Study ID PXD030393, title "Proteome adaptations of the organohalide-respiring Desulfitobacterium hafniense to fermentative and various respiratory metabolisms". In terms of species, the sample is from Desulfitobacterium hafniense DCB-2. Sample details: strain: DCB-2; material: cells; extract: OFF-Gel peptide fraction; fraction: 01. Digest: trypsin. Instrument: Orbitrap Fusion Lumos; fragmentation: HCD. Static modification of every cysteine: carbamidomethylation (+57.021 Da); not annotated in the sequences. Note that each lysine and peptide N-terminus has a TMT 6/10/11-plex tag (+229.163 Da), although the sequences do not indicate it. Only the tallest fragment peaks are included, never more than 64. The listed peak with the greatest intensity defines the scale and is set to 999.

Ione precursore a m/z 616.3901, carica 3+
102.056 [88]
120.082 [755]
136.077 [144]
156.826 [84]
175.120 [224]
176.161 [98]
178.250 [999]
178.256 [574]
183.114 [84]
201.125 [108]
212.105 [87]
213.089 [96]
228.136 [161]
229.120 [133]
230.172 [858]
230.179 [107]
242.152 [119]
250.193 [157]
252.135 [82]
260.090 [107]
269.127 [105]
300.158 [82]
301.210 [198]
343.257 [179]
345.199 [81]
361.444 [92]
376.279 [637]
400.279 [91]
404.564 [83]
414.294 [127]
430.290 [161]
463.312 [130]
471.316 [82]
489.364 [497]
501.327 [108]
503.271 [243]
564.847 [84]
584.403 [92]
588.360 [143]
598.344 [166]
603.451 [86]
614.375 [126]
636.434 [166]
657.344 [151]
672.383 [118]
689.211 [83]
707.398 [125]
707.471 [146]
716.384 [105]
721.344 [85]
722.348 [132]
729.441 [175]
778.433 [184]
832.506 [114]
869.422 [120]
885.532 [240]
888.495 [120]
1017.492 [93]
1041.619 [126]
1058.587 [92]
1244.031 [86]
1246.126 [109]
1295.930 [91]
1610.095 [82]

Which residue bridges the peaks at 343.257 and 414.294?
The gap comes to 71.037. The residue that fits is alanine (A), residue mass 71.037.

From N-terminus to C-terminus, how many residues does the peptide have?
Residue count: 14.

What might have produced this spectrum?
* IAISDVGVGVAFLK | high

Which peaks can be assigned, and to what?
y1 (376.279) | y2 (489.364) | y3 (636.434) | y4 (707.471) | b1 (343.257) | b2 (414.294) | b5 (729.441) | b7 (885.532) | b9 (1041.619) | internal-GVA (228.136) | imm F (120.082) | whole tag (230.172)

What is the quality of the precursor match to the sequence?
Referenced to the computed m/z of 616.3851, the error is +8.2 ppm.

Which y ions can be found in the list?
y1, y2, y3 and y4.

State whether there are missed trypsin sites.
Missed cleavages: none.

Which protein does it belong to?
Formiminotransferase-cyclodeaminase (Dhaf_0556, B8FUX7), residues 141 to 154.